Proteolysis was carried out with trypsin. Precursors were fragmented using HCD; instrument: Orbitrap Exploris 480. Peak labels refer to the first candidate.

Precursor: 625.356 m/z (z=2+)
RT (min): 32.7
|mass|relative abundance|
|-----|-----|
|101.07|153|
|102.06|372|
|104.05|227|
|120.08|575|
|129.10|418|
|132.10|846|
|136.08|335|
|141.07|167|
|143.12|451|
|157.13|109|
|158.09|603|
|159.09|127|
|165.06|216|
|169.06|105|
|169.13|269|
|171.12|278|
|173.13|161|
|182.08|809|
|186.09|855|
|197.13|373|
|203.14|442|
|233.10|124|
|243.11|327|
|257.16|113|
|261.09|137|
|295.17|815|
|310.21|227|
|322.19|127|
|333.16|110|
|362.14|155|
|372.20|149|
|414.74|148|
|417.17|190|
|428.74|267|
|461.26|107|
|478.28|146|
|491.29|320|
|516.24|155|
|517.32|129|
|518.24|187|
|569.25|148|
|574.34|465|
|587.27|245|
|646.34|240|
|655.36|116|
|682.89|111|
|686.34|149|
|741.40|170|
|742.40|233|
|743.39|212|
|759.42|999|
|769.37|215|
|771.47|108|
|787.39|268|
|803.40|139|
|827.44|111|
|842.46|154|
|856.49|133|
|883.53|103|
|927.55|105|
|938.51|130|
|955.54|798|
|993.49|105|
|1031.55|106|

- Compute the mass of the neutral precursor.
  It comes to 1248.697 Da, via (m/z − 1.00728) × 2.

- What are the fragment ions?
  101.07 [Imm-Q] | 120.08 [Imm-F] | 136.08 [Imm-Y] | 158.09 [a2] | 169.06 [b2-NH3] | 169.13 [internal-PV-CO] | 182.08 [y1] | 186.09 [b2] | 197.13 [internal-PV] | 243.11 [b3] | 257.16 [internal-QK] | 295.17 [y2] | 310.21 [internal-IPV] | 333.16 [internal-GFQ] | 428.74 [b8++] | 461.26 [internal-GFQK] | 478.28 [b9++] | 491.29 [y4] | 517.32 [internal-FQKI] | 518.24 [b5] | 646.34 [b6] | 741.40 [b7-H2O] | 742.40 [b7-NH3] | 759.42 [b7] | 927.55 [a9] | 938.51 [b9-NH3] | 955.54 [b9]

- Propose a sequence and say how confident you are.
  #1 NAGFQKIPVLY	almost certain